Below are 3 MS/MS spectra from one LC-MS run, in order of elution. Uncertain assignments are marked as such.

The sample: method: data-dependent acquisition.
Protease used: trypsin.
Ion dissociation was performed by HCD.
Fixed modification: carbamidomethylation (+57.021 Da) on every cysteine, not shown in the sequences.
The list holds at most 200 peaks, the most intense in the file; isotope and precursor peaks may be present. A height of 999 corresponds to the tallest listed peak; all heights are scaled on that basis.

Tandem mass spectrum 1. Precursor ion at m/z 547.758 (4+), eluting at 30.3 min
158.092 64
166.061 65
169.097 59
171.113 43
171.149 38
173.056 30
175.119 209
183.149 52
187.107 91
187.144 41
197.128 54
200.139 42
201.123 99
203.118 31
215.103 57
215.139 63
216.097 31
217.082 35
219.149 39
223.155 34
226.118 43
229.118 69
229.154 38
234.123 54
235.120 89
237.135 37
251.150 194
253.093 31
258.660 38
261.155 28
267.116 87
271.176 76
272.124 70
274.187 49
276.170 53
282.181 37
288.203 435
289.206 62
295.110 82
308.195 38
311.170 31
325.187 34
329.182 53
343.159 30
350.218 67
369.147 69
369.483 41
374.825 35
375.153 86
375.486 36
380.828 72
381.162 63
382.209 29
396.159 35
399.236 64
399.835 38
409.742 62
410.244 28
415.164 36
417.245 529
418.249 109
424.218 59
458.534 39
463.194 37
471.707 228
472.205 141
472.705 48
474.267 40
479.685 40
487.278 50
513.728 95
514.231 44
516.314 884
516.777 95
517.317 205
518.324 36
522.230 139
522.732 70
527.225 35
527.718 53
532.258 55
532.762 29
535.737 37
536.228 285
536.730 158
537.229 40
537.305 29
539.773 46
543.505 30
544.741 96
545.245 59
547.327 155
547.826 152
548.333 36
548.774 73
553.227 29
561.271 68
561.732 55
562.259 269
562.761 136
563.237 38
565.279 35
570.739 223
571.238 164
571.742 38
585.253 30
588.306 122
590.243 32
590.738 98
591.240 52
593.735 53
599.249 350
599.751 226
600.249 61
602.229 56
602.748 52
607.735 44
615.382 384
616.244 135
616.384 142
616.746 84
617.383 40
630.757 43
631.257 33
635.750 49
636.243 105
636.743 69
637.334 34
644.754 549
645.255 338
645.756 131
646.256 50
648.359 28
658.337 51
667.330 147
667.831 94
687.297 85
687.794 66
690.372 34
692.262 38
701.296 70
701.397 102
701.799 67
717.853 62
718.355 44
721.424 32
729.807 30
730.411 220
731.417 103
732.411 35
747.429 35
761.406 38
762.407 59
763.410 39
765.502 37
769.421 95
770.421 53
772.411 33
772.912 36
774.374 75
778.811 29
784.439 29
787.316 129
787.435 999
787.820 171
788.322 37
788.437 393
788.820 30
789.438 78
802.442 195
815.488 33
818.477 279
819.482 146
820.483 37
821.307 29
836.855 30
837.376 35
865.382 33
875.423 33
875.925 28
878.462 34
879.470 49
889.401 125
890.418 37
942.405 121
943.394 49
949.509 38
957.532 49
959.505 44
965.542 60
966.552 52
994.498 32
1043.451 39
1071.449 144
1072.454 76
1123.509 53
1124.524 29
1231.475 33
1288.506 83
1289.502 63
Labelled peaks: 175.119: y1 +R | 288.203: y2 +I | 417.245: y3 +E | 516.314: y4 +V | 258.660: y4 2+ | 615.382: y5 +V | 308.195: y5 2+ | 730.411: y6 +D | 787.435: y7 +G | 957.532: y9 +GI | 251.150: b2 +LH | 350.218: b3 +V | 487.278: b4 +H | 942.405: b8 | 471.707: b8 2+ | 1071.449: b9 +E | 536.228: b9 2+ | 1231.475: b10 +C | 616.244: b10 2+ | 1288.506: b11 +G | 644.754: b11 2+ | 701.296: b12 2+ +I | 729.807: b13 2+ +G | 787.316: b14 2+ +D | 836.855: b15 2+ +V | 158.092: y1-NH3 | 271.176: y2-NH3 | 399.236: y3-H2O | 769.421: y7-H2O | 463.194: b8-NH3 2+ | 527.225: b9-H2O 2+ | 527.718: b9-NH3 2+ | 607.735: b10-NH3 2+ | 635.750: b11-H2O 2+ | 636.243: b11-NH3 2+ | 778.811: b14-NH3 2+ | 223.155: a2 | 1043.451: a9 | 543.505: prec-NH3 4+ | 171.113: GI internal | 173.056: GD internal | 187.107: DV-CO internal | 201.123: VE-CO internal | 215.103: DV internal | 229.118: VE internal | 237.135: HV internal | 253.093: HD internal | 272.124: GDV internal | 343.159: GIGD internal | 289.206: y2 13C | 418.249: y3 13C | 472.205: b8 2+ 13C | 472.705: b8 2+ 13C2 | 517.317: y4 13C | 518.324: y4 13C2 | 536.730: b9 2+ 13C | 537.229: b9 2+ 13C2 | 616.384: y5 13C | 616.746: b10 2+ 13C | 617.383: y5 13C2 | 636.743: b11-NH3 2+ 13C | 645.255: b11 2+ 13C | 645.756: b11 2+ 13C2 | 646.256: b11 2+ 13C3 | 701.799: b12 2+ 13C | 731.417: y6 13C | 770.421: y7-H2O 13C | 787.820: b14 2+ 13C | 788.322: b14 2+ 13C2 | 788.437: y7 13C | 788.820: b14 2+ 13C3 | 789.438: y7 13C2 | 1072.454: b9 13C | 1289.502: b11 13C
Likeliest peptide: LHVHDEN[-17.0265]NECGIGDVVEIR
Match probability: 35%
Other possibilities: LHVHDENN[-17.0265]ECGIGDVVEIR 35%
The doubt is over which residue is modified.
Precursor neutral mass: 2187.003 Da

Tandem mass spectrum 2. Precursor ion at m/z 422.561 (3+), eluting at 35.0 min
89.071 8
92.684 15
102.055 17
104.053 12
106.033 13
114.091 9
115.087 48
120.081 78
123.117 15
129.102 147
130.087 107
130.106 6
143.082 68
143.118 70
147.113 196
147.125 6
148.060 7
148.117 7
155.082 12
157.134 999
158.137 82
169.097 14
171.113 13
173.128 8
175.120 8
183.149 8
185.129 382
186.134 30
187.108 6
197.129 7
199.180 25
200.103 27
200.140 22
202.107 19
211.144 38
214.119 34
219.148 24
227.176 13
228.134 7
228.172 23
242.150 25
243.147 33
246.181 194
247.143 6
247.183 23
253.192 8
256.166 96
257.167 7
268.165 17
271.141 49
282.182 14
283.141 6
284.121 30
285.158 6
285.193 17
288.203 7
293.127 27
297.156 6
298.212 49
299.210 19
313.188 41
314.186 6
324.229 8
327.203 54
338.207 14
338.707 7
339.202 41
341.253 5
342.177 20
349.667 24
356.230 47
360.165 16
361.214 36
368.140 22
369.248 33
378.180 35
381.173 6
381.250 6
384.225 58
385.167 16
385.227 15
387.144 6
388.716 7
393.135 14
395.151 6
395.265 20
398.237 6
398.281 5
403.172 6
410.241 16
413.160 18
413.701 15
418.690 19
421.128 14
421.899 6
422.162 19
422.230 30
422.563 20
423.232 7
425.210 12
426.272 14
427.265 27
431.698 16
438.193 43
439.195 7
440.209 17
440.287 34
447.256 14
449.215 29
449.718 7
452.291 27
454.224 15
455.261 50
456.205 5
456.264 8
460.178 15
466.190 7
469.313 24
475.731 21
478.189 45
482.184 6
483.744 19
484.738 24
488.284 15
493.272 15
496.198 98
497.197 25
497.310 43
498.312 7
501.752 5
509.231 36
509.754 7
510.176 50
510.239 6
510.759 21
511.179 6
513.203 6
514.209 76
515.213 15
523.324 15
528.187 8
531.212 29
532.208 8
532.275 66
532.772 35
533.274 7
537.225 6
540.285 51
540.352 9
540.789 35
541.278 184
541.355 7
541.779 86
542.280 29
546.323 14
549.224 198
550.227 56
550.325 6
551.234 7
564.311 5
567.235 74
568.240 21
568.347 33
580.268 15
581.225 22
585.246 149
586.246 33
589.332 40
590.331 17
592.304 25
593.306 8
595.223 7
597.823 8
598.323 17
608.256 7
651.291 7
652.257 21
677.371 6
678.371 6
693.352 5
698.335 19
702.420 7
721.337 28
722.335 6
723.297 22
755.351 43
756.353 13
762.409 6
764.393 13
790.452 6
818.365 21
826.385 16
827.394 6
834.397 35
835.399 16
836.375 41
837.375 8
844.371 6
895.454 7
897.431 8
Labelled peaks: 147.113: y1 +K | 246.181: y2 +V | 514.209: y4 +E[+23.9581]D | 585.246: y5 +A | 293.127: y5 2+ | 698.335: y6 +I | 349.667: y6 2+ | 755.351: y7 +G | 378.180: y7 2+ | 826.385: y8 +A | 413.701: y8 2+ | 897.431: y9 +A | 449.215: y9 2+ | 484.738: y10 2+ +A | 541.278: y11 2+ +L | 597.823: y12 2+ +I | 185.129: b2 +AI | 298.212: b3 +L | 369.248: b4 +A | 440.287: b5 +A | 568.347: b7 +AG | 129.102: y1-H2O | 130.087: y1-NH3 | 228.172: y2-H2O | 496.198: y4-H2O | 567.235: y5-H2O | 284.121: y5-H2O 2+ | 440.209: y9-H2O 2+ | 475.731: y10-H2O 2+ | 532.275: y11-H2O 2+ | 157.134: a2 | 341.253: a4 | 540.352: a7 | 422.563: prec 3+ | 115.087: AA-CO internal | 143.082: AA internal | 143.118: GI-CO internal | 171.113: GI internal | 199.180: IL-CO internal | 200.103: AAG internal | 214.119: AAA internal | 227.176: IL internal | 242.150: AGI internal | 256.166: LAA internal | 271.141: AAAG internal | 313.188: AAGI internal | 327.203: LAAA internal | 395.151: GIAE[+23.9581] internal | 130.106: y1-H2O 13C | 148.117: y1 13C | 158.137: a2 13C | 186.134: b2 13C | 247.183: y2 13C | 257.167: LAA internal 13C | 449.718: y9 2+ 13C | 515.213: y4 13C | 532.772: y11-H2O 2+ 13C | 533.274: y11-H2O 2+ 13C2 | 541.779: y11 2+ 13C | 542.280: y11 2+ 13C2 | 568.240: y5-H2O 13C | 586.246: y5 13C | 756.353: y7 13C | 827.394: y8 13C
Likeliest peptide: AILAAAGIAEDVK + an aluminium ion in place of three protons (+23.958 Da) (site open)
Match probability: 90%
Precursor neutral mass: 1264.661 Da

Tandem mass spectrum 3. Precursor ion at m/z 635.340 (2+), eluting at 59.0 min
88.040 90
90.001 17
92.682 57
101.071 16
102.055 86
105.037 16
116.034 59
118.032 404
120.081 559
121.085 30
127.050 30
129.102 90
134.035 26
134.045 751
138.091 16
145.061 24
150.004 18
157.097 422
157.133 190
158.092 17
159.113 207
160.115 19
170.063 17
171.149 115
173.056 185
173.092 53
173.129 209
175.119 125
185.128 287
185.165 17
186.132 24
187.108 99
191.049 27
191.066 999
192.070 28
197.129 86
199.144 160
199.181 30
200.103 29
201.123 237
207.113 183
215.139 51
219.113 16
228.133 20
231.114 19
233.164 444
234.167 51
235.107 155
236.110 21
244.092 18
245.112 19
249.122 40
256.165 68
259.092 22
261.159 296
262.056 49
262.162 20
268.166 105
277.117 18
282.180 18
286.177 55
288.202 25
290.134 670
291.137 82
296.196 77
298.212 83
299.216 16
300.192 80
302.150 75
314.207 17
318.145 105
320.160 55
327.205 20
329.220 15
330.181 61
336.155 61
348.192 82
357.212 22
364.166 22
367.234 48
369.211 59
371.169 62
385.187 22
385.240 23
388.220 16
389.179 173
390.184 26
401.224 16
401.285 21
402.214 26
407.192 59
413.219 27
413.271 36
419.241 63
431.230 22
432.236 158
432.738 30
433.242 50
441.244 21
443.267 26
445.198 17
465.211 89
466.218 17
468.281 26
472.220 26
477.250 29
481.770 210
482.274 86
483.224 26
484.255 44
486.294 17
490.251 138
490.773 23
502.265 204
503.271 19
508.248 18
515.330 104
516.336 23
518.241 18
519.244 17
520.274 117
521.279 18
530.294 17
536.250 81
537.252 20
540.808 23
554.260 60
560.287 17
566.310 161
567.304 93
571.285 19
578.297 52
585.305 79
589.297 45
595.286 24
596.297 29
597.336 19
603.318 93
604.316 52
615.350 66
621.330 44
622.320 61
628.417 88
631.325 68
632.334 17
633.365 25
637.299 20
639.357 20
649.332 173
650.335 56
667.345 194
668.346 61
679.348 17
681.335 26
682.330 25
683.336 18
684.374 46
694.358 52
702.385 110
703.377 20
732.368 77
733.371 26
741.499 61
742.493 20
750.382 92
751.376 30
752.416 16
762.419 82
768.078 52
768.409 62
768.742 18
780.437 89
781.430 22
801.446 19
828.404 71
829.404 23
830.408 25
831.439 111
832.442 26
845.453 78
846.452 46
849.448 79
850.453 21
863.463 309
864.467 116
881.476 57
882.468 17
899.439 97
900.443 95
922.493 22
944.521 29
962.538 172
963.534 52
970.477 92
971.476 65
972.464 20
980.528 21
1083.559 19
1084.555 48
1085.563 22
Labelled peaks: 134.045: y1 +D | 191.066: y2 +G | 290.134: y3 +V | 490.251: y5 +TV | 922.493: y9 | 261.159: b2 +IF | 348.192: b3 +S | 667.345: b6 +FTA | 881.476: b8 +LT | 116.034: y1-H2O | 173.056: y2-H2O | 330.181: b3-H2O | 477.250: b4-H2O | 578.297: b5-H2O | 649.332: b6-H2O | 762.419: b7-H2O | 863.463: b8-H2O | 962.538: b9-H2O | 233.164: a2 | 129.102: VG-CO internal | 157.097: VG internal | 157.133: AL-CO internal | 171.149: VV-CO internal | 173.092: TA internal | 173.129: TV-CO internal | 185.128: AL internal | 197.129: LT-H2O internal | 199.144: VV internal | 201.123: TV internal | 207.113: FS-CO internal | 215.139: LT internal | 231.114: FT-H2O internal | 235.107: FS internal | 249.122: FT internal | 256.165: VVG internal | 268.166: TAL-H2O internal | 282.180: TVV-H2O internal | 286.177: TAL internal | 296.196: LTV-H2O internal | 300.192: TVV internal | 302.150: FTA-H2O internal | 314.207: LTV internal | 318.145: SFT-H2O internal | 320.160: FTA internal | 336.155: SFT internal | 357.212: TVVG internal | 407.192: SFTA internal | 433.242: FTAL internal | 483.224: FSFT internal | 88.040: imm D | 120.081: imm F | 121.085: imm F 13C | 186.132: AL internal 13C | 192.070: y2 13C | 234.167: a2 13C | 236.110: FS internal 13C | 262.162: b2 13C | 291.137: y3 13C | 650.335: b6-H2O 13C | 668.346: b6 13C | 864.467: b8-H2O 13C | 963.534: b9-H2O 13C
Likeliest peptide: IFSFTALTVVGD
Match probability: 99%
Modified residues: none | Share of listed intensity explained: 58% | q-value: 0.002 | Precursor neutral mass: 1268.665 Da